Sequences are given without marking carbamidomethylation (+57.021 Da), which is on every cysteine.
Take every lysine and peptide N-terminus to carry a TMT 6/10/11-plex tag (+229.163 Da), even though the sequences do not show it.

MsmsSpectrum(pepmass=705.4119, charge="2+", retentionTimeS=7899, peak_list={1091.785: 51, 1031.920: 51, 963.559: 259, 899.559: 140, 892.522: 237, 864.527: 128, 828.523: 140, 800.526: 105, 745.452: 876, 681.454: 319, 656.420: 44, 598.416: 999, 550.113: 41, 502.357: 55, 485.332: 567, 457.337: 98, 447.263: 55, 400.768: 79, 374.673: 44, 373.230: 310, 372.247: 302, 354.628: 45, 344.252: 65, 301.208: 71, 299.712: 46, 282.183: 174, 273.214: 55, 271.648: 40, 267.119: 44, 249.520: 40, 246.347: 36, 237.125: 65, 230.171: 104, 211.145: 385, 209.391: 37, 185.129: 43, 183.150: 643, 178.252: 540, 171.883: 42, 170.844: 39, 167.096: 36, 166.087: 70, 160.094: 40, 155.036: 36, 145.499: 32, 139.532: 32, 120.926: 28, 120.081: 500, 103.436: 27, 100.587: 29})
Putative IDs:
  AAILM[Oxidation]FAPLAF 0.99
Matched intensity: 76% | Bond coverage: 9 of 10 | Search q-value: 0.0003 | Cleavage: one end was not made by the enzyme | Order not fixed by the main ion series: P8-L9
Ions assigned: {"imm(F)": 120.081, "y1": 166.087, "int PL-CO": 183.150, "int AI": 185.129, "int PL": 211.145, "intact tag": 230.171, "y2": 237.125, "a1": 273.214, "int APL": 282.183, "b1": 301.208, "a2": 344.252, "b2": 372.247, "y4": 447.263, "a3": 457.337, "b3": 485.332, "b4": 598.416, "b5-CH4SO": 681.454, "b5": 745.452, "b6-CH4SO": 828.523, "a6": 864.527, "b6": 892.522, "b7-CH4SO": 899.559, "b7": 963.559}

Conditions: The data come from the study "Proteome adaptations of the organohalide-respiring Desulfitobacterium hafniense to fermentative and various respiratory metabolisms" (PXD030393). Taxon: Desulfitobacterium hafniense DCB-2. Sample details: strain: DCB-2; material: cells; extract: OFF-Gel peptide fraction; fraction: 07. The protein sample was treated with trypsin for digestion. The instrument was Orbitrap Fusion Lumos, and the fragmentation method was HCD.